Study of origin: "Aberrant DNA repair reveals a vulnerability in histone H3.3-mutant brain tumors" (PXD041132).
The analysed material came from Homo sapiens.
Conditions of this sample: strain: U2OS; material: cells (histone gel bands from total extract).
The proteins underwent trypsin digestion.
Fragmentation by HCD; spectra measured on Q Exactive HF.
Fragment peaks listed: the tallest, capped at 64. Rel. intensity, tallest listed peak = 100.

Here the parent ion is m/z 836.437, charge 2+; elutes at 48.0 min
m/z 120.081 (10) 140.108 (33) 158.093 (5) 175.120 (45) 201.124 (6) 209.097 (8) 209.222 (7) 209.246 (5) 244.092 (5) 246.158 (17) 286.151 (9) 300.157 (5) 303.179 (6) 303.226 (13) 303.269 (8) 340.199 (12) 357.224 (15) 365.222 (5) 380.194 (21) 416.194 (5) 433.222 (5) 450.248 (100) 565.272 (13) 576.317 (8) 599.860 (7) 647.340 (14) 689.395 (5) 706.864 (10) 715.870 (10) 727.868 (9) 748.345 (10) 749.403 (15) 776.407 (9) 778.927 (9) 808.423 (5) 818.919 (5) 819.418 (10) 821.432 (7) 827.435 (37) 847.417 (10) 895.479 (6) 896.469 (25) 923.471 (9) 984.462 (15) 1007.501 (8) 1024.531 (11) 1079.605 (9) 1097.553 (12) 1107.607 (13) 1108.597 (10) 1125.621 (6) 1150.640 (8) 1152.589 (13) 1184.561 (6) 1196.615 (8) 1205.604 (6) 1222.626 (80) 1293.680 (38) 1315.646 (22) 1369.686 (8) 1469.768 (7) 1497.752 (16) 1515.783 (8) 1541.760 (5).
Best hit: LSRYQQFK(prop)DFQR [strong, 90%]
Formula: C76H114N22O21; Theoretical neutral mass: 1670.8529 Da; Share of listed intensity explained: 63%; Bonds covered: 10 of 11; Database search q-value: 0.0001; Stretches of unproven order: L1-S2
Peak identities: immonium F at 120.081, y1-17 at 158.093, y1 at 175.120, b2 at 201.124, y2-17 at 286.151, K(prop)D internal at 300.157, y2 at 303.179, b3-17 at 340.199, b3 at 357.224, b6-17^2+ at 380.194, y3-17 at 433.222, y3 at 450.248, y4 at 565.272, y10-17^2+ at 727.868, y5 at 749.403, b6 at 776.407, p-18^2+ at 827.435, a7 at 895.479, y6 at 896.469, b7 at 923.471, y7-17 at 1007.501, y7 at 1024.531, a8 at 1079.605, b8 at 1107.607, y8 at 1152.589, b9-17 at 1205.604, b9 at 1222.626, y9 at 1315.646, b10 at 1369.686, a11 at 1469.768, b11 at 1497.752, y11-17 at 1541.760